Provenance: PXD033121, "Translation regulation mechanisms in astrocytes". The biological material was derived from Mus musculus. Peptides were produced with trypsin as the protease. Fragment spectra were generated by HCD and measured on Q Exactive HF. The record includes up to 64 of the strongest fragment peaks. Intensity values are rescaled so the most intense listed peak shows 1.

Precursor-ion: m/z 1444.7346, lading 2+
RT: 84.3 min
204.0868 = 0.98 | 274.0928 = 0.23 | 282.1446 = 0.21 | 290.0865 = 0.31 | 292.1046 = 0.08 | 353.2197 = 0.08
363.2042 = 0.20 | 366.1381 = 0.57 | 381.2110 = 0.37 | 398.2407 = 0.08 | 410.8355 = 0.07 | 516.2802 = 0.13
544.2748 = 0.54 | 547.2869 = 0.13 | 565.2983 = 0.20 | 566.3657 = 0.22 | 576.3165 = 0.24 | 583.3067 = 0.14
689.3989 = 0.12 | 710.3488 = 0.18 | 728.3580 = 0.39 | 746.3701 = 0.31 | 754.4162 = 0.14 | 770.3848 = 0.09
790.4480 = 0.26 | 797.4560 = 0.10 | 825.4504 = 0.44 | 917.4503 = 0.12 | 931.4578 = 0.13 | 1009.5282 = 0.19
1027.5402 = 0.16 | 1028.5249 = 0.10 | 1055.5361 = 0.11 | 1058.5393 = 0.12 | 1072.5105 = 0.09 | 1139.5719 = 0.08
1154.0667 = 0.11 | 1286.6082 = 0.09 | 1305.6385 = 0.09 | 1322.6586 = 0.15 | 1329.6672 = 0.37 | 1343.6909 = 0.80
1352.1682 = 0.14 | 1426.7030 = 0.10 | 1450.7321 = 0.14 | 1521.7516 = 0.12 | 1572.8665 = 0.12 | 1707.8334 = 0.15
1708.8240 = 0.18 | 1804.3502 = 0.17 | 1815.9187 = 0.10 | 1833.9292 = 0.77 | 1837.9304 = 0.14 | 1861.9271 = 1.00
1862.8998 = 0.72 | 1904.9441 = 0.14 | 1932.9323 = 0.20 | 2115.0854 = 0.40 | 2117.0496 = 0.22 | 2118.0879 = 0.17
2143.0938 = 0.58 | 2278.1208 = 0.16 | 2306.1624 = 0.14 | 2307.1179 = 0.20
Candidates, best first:
1) TTPPSVYPLAPGS[+27.9949]AAQTNSMVTLGC[+57.0215]LVK, 40%
Fragment matches:
282.14 → b(3)-H2O
381.21 → internal-PPSV
544.27 → internal-PPSVY
565.30 → b(6)-H2O
576.32 → y(5)
583.31 → b(6)
689.40 → y(6)
728.36 → b(7)-H2O
746.37 → b(7)
790.45 → y(7)
931.46 → y(18) 2+
1009.53 → b(10)-H2O
1027.54 → b(10)
1305.64 → y(12)-NH3
1322.66 → y(12)
1343.69 → y(26) 2+
1450.73 → y(13)
1521.75 → y(14)
1707.83 → y(16)
1708.82 → y(16) isotope
1861.93 → y(18)
1932.93 → y(19)
2143.09 → y(21)
2306.16 → y(22)